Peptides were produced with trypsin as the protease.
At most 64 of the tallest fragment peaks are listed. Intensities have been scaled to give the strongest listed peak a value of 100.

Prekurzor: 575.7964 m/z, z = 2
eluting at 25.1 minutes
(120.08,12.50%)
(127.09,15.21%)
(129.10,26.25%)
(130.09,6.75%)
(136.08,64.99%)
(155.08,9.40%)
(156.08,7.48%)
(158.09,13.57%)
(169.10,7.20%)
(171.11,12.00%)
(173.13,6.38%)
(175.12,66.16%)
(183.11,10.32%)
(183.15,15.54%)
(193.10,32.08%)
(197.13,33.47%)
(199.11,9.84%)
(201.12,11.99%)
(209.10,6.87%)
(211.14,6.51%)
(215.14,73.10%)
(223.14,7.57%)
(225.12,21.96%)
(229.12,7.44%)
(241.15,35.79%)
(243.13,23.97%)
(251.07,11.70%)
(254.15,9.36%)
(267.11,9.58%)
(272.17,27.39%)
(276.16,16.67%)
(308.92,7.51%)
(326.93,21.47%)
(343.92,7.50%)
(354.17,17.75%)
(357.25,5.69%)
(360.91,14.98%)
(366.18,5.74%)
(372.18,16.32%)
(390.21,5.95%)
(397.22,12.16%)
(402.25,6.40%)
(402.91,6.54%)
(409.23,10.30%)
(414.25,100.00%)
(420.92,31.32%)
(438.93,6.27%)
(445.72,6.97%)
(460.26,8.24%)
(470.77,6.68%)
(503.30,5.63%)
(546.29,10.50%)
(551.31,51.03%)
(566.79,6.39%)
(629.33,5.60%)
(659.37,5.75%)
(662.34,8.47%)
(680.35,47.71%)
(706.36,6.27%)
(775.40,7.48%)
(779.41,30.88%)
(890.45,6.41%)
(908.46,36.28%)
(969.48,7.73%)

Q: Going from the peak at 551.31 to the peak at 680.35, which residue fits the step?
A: The separation is 129.04, consistent with glutamate (E) at residue mass 129.04.

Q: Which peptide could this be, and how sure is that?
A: ELEVEHPAAR (high, 99%)

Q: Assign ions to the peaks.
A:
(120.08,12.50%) [?]
(127.09,15.21%) [?]
(129.10,26.25%) [?]
(130.09,6.75%) [?]
(136.08,64.99%) [?]
(155.08,9.40%) [?]
(156.08,7.48%) [?]
(158.09,13.57%) [y1-NH3]
(169.10,7.20%) [internal-PA]
(171.11,12.00%) [?]
(173.13,6.38%) [?]
(175.12,66.16%) [y1]
(183.11,10.32%) [?]
(183.15,15.54%) [?]
(193.10,32.08%) [?]
(197.13,33.47%) [?]
(199.11,9.84%) [?]
(201.12,11.99%) [internal-EV-CO]
(209.10,6.87%) [?]
(211.14,6.51%) [?]
(215.14,73.10%) [a2]
(223.14,7.57%) [?]
(225.12,21.96%) [b2-H2O]
(229.12,7.44%) [internal-EV]
(241.15,35.79%) [?]
(243.13,23.97%) [b2]
(251.07,11.70%) [?]
(254.15,9.36%) [?]
(267.11,9.58%) [internal-EH]
(272.17,27.39%) [?]
(276.16,16.67%) [?]
(308.92,7.51%) [?]
(326.93,21.47%) [?]
(343.92,7.50%) [?]
(354.17,17.75%) [b3-H2O]
(357.25,5.69%) [?]
(360.91,14.98%) [?]
(366.18,5.74%) [internal-VEH]
(372.18,16.32%) [b3]
(390.21,5.95%) [y7 2+]
(397.22,12.16%) [y4-NH3]
(402.25,6.40%) [?]
(402.91,6.54%) [?]
(409.23,10.30%) [?]
(414.25,100.00%) [y4]
(420.92,31.32%) [?]
(438.93,6.27%) [?]
(445.72,6.97%) [y8-H2O 2+]
(460.26,8.24%) [?]
(470.77,6.68%) [?]
(503.30,5.63%) [?]
(546.29,10.50%) [?]
(551.31,51.03%) [y5]
(566.79,6.39%) [p-H2O 2+]
(629.33,5.60%) [?]
(659.37,5.75%) [?]
(662.34,8.47%) [y6-H2O]
(680.35,47.71%) [y6]
(706.36,6.27%) [?]
(775.40,7.48%) [?]
(779.41,30.88%) [y7]
(890.45,6.41%) [y8-H2O]
(908.46,36.28%) [y8]
(969.48,7.73%) [?]

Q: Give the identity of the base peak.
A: m/z 414.25 represents y4, namely the last 4 residues (PAAR), charge 1+.

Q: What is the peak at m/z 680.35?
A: m/z 680.35 is identified as y6, representing the last 6 residues (EHPAAR), charge 1+.

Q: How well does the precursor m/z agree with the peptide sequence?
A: m/z (calc) = 575.7962; error = +0.4 ppm.